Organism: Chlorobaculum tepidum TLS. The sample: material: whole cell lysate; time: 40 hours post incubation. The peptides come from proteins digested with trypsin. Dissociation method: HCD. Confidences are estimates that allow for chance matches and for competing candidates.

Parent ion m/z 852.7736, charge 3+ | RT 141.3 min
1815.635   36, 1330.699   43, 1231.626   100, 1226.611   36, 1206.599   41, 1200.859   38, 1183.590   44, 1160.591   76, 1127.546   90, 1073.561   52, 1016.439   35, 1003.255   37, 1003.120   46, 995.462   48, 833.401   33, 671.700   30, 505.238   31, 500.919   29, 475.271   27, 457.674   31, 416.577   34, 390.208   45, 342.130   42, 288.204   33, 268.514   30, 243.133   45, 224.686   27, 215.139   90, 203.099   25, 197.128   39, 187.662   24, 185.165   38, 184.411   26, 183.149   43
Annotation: 288.204 y2, 1073.561 y9, 1160.591 y10, 1231.626 y11, 1330.699 y12, 1127.546 b12, 1226.611 b13
Likeliest peptide: YLGGHSDVIGGAVVASDDNLNLTIR
Assignment confidence: 90%
Chemical formula: C110H178N32O38; Mass error: +0.4 ppm; Cleavages seen: 6 of 24; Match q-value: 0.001; From protein: Trans-sulfuration enzyme family protein (CT0701, Q8KEI8); Organism: Chlorobaculum tepidum